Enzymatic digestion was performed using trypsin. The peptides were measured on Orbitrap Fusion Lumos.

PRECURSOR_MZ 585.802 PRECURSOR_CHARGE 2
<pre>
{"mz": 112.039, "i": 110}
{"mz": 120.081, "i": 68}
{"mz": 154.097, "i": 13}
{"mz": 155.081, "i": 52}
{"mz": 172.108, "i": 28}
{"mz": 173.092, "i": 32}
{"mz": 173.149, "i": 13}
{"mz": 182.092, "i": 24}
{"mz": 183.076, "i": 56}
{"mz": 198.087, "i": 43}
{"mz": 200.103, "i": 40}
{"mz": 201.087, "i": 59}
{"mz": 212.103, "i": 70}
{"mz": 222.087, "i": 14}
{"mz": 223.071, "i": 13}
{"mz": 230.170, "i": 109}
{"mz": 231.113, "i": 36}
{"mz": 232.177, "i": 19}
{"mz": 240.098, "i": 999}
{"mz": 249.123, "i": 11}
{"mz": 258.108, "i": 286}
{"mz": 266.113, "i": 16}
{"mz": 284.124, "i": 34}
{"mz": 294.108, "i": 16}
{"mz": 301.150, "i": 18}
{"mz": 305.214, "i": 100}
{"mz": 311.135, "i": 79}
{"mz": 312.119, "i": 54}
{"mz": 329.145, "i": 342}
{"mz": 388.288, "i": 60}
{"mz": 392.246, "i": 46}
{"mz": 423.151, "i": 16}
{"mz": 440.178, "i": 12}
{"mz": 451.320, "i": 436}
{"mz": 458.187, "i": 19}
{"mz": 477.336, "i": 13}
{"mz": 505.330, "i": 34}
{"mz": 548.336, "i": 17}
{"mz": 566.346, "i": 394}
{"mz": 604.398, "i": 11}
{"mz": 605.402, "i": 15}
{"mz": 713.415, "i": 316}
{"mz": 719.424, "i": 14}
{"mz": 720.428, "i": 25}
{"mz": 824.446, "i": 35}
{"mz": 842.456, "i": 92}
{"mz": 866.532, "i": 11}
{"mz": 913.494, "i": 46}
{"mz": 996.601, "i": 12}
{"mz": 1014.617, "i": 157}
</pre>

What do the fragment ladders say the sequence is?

The neutral mass calculated from the precursor m/z 585.802 and charge 2+ is 1169.589 Da.

y ladder as read from the C-terminus, with water plus a proton (19.018) as the base:
y1 451.320: +432.302 = K(+304.21)
y2 566.346: +115.026 = D
y3 713.415: +147.069 = F
y4 842.456: +129.041 = E
y5 913.494: +71.038 = A
Gap between the last y ion and the whole peptide (MH+): 257.10 = possibly A + W, or C(+57.02) + P, or E + Q (order not shown)

b ions in order from the N-terminus, measured from a proton (1.007):
b2 258.108: +257.101 = possibly A + W, or C(+57.02) + P, or E + Q (order not shown)
b3 329.145: +71.037 = A
b4 458.187: +129.042 = E
How far from the last b ion to MH+ minus water? 694.40 = a gap, left open

These singly charged ions give only part of the sequence: (257.101 Da)AEFDK(tmtpro).

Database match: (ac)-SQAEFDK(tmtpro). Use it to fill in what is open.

(ac)-SQ accounts for the 257.101 gap (calc. 257.101).
Calculated mass 1169.589 Da; observed 1169.589 Da.

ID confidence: 99%
Assignments:
mz,ion
120.081,F immonium
172.108,internal QA-CO
173.092,internal AE-CO
183.076,internal AE-H2O
200.103,internal QA
201.087,internal AE
240.098,b2-H2O+
258.108,b2+
301.150,a3+
305.214,intact tag
311.135,b3-H2O+
312.119,b3-NH3+
329.145,b3+
440.178,b4-H2O+
451.320,y1+
458.187,b4+
548.336,y2-H2O+
566.346,y2+
713.415,y3+
824.446,y4-H2O+
842.456,y4+
913.494,y5+